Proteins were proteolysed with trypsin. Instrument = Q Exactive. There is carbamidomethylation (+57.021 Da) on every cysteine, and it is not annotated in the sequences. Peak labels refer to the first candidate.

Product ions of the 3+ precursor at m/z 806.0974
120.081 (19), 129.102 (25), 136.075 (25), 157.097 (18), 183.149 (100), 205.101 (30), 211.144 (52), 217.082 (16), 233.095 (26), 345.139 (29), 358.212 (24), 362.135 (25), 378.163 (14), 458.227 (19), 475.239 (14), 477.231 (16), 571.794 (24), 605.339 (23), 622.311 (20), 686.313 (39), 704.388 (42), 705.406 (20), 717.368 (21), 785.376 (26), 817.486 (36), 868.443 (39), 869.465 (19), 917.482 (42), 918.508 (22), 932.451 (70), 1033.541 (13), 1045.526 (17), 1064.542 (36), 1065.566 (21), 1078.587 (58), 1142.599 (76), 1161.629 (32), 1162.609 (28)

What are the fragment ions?
y9 (1142.599), y7 (932.451), y9-CH4SO (1078.587), b2-NH3 (211.144), b6 (704.388), y5 (686.313), b7 (817.486), b10 (1161.629), internal TDQ (345.139), y6 (785.376), Imm-Y (136.075), y1-H2O (129.102), internal PIF (358.212), y9++ (571.794), b5 (605.339), b8 (918.508), y5-CH4SO (622.311), Imm-F (120.081), y8 (1045.526), internal TD (217.082), internal DVYV (477.231), internal DVY (378.163), b9 (1033.541)

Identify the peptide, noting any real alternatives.
VKDVYVITDQIPIFVTM[Oxidation]YQK (almost certain)

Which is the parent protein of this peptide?
Transmembrane glycoprotein NMB (Gpnmb, Q6P7C7), residues 226 to 245.

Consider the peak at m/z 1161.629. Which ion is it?
The ion b10 gives the peak at m/z 1161.629; it corresponds to the first 10 residues (VKDVYVITDQ), charge 1+.

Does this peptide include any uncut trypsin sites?
1; cleavage was missed after K2.